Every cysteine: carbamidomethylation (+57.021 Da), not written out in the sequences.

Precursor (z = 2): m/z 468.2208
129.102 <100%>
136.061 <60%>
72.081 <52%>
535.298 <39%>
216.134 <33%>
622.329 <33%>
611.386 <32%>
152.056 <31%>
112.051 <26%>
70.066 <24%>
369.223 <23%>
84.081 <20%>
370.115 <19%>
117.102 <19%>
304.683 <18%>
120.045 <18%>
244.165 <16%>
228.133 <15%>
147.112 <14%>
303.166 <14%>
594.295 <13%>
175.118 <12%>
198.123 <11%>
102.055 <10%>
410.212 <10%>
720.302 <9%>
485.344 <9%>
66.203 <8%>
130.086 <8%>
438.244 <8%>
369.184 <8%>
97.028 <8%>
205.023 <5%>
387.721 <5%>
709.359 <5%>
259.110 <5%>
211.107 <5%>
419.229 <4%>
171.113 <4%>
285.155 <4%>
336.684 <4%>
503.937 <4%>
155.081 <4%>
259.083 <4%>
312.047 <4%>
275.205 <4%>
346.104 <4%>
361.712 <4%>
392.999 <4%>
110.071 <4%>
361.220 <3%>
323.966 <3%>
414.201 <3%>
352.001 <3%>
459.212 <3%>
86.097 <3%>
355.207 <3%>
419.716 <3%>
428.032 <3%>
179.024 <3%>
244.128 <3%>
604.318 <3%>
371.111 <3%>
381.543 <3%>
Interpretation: SKSPS[Phospho]PPR
Assignment confidence: moderate, 70%
Alternatives: another sequence or form (very low, 30%)
Measured neutral mass: 934.427 Da
Explained peaks: P immonium = 70.066, K-NH3 immonium = 84.081, y1 = 175.118, b2-H2O = 198.123, b2 = 216.134, b3-H2O = 285.155, b3 = 303.166, y3 = 369.223, precursor-H3PO4++ = 419.229, y4-H3PO4 = 438.244, precursor-H2O++ = 459.212, y5-H3PO4 = 535.298, y6-H3PO4 = 622.329, y6 = 720.302

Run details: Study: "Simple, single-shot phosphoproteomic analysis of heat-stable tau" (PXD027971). Species in the dataset: Macaca mulatta and Rattus norvegicus. The study develops an antibody-free, single-shot LC-MS/MS method to profile phosphorylation across the whole heat-stable tau protein, first in young versus aged rat frontal cortex and then in rhesus macaque prefrontal cortex. Macaques of different ages, young (<18 years) and aged (>18 years), including an aged animal with known low tau phosphorylation, were analysed. Each sample was run as total lysate and after TiO2 phosphopeptide enrichment, using either DTT or TCEP reduction. The sample: material: dorsolateral prefrontal cortex; time: 15.5 years of age; age group: young; extract: heat-stable fraction, TiO2 phosphopeptide enrichment. Digest: trypsin. Instrument | Q Exactive.